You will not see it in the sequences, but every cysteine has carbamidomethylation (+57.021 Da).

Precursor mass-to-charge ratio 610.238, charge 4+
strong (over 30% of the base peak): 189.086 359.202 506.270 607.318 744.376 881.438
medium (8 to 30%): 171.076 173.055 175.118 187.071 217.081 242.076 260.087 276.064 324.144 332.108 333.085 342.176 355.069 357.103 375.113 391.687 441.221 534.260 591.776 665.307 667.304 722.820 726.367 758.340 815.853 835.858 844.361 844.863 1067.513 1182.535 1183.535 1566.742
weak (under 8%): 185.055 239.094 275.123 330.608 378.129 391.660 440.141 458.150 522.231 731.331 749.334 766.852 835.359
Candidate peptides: {"SEDGSDCGDADFDWHHTFPSR": "99%"}
Molecular formula: C102H136N30O39S
Calculated mass: 2436.9302 Da
Matched intensity: 84%
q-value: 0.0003
Species: Bos taurus
Observed mass: 2436.923 Da
Order not shown by the fragments: S1-E2, G4-C7, P19-S20
Peak identities:
mz,ion
173.055,int(DG)
175.118,y1+
187.071,int(DA)
189.086,a2+
217.081,b2+
242.076,int(DGS-H2O)
260.087,int(DGS)
275.123,int(HH)
276.064,int(DC)
324.144,int(WH)
332.108,b3+
333.085,int(DCG)
342.176,y3-NH3+
359.202,y3+
375.113,int(DGSD)
378.129,int(DFD)
441.221,y7++
458.150,b5-H2O+
506.270,y4+
534.260,y8++
591.776,y9++
607.318,y5+
665.307,y10++
722.820,y11++
726.367,y6-H2O+
744.376,y6+
749.334,y12-H2O++
758.340,y12++
815.853,y13++
835.359,y14-H2O++
835.858,y14-H2O++ M+1
844.361,y14++
844.863,y14++ M+1
881.438,y7+
1067.513,y8+
1182.535,y9+
1183.535,y9+ M+1

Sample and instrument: The specimen is from Bos taurus. Sample details: strain: TBL20 (BL20 infected with Theileria annulata Hissar); material: extracellular vesicles from culture supernatant; treatment: Theileria annulata infection; time: 12 hours conditioning; medium: RPMI with 20% EV-depleted fetal calf serum; extract: ultracentrifugation EV pellet, tryptic digest. Protease used: trypsin. The measurements were made on Q Exactive.